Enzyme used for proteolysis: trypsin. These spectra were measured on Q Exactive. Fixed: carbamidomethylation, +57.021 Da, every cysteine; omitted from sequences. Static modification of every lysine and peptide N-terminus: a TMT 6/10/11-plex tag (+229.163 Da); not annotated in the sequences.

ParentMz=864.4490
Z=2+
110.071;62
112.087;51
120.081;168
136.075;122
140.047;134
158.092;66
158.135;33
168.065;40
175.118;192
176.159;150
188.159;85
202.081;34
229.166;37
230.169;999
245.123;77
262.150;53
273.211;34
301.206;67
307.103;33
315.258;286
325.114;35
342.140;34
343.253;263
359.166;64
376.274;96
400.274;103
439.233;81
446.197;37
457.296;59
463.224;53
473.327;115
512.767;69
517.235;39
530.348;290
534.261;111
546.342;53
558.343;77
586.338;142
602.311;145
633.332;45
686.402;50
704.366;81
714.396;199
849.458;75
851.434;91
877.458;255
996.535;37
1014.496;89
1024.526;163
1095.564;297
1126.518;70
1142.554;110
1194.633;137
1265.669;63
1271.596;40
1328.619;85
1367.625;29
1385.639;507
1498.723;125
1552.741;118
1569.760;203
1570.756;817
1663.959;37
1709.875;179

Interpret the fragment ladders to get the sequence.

Precursor: m/z 864.4490; charge: 2+; neutral mass: 1726.883 Da.

The y ions, taken from the C-terminus, build up from water plus a proton (19.018):
y1 175.118: +156.100 = R
y2 262.150: +87.032 = S
y4 463.224: +201.074 = a gap that could be N + S
y5 534.261: +71.037 = A
y6 633.332: +99.071 = V
y7 704.366: +71.034 = A
y8 851.434: +147.068 = F
y9 1014.496: +163.062 = Y
y10 1142.554: +128.058 = Q
y11 1271.596: +129.042 = E
y12 1328.619: +57.023 = G
y13 1385.639: +57.020 = G
Taking the last y ion from MH+ leaves 342.25 = L/I with the terminal +229.16

b ladder, read from the N-terminal end, beginning with a proton (1.007):
b1 343.253: +342.246 = L/I with the terminal +229.16
b2 400.274: +57.021 = G
b3 457.296: +57.022 = G
b4 586.338: +129.042 = E
b5 714.396: +128.058 = Q
b6 877.458: +163.062 = Y
b7 1024.526: +147.068 = F
b8 1095.564: +71.038 = A
b9 1194.633: +99.069 = V
b10 1265.669: +71.036 = A

Reading, N- to C-terminus: LGGEQYFAVA[201.074]SR (unresolved stretches are given as masses). Mass does not tell L from I, so L stands for either.

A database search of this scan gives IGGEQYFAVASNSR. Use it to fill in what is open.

SN weighs 201.075, for the gap of 201.074.
Whole peptide: calculated 1726.884 Da, measured 1726.883.

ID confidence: 99%
Annotated peaks: {"175.118": "y1", "262.150": "y2", "463.224": "y4", "534.261": "y5", "633.332": "y6", "704.366": "y7", "851.434": "y8", "1014.496": "y9", "1142.554": "y10", "1271.596": "y11", "1328.619": "y12", "1385.639": "y13", "343.253": "b1", "400.274": "b2", "457.296": "b3", "586.338": "b4", "714.396": "b5", "877.458": "b6", "1024.526": "b7", "1095.564": "b8", "1194.633": "b9", "1265.669": "b10", "158.092": "y1-NH3", "245.123": "y2-NH3", "359.166": "y3-NH3", "446.197": "y4-NH3", "517.235": "y5-NH3", "1367.625": "y13-H2O", "315.258": "a1", "558.343": "a4", "686.402": "a5", "849.458": "a6", "996.535": "a7", "202.081": "int SN", "112.087": "immonium R-NH3", "120.081": "immonium F", "136.075": "immonium Y", "230.169": "tag ion"}